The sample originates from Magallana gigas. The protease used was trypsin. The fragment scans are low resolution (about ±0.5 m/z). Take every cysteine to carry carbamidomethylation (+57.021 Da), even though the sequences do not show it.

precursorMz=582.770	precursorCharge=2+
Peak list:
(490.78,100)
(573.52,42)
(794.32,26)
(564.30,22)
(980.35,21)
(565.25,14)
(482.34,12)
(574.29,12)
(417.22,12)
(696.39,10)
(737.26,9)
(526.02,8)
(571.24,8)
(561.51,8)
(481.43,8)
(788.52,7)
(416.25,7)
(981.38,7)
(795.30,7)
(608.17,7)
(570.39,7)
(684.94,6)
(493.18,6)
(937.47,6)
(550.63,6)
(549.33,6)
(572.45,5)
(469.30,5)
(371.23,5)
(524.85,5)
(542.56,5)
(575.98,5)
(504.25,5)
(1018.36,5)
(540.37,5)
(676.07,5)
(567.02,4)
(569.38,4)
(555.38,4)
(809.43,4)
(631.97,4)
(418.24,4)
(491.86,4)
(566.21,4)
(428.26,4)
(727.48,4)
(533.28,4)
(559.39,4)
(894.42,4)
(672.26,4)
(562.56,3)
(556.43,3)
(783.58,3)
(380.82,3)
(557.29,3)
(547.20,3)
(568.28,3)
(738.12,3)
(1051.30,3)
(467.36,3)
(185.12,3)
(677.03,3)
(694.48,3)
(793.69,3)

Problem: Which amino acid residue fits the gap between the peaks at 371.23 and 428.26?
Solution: The gap comes to 57.03. The residue that fits is glycine (G), residue mass 57.02.

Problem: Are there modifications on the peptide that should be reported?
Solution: Negative.

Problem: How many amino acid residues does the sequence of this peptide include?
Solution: Its length is 10 residues.

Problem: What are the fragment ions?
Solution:
- 493.18: y4
- 608.17: y5 +D
- 737.26: y6 +E
- 794.32: y7 +G
- 980.35: y8 +W
- 490.78: y8(2+)
- 526.02: y9(2+) +A
- 185.12: b2 +LA
- 371.23: b3 +W
- 428.26: b4 +G
- 672.26: b6 +ED
- 1018.36: b9 +SCV
- 573.52: precursor-18(2+)
- 738.12: y6 13C
- 795.30: y7 13C
- 981.38: y8 13C

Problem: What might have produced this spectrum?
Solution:
#1 LAWGEDSCVK: 0.99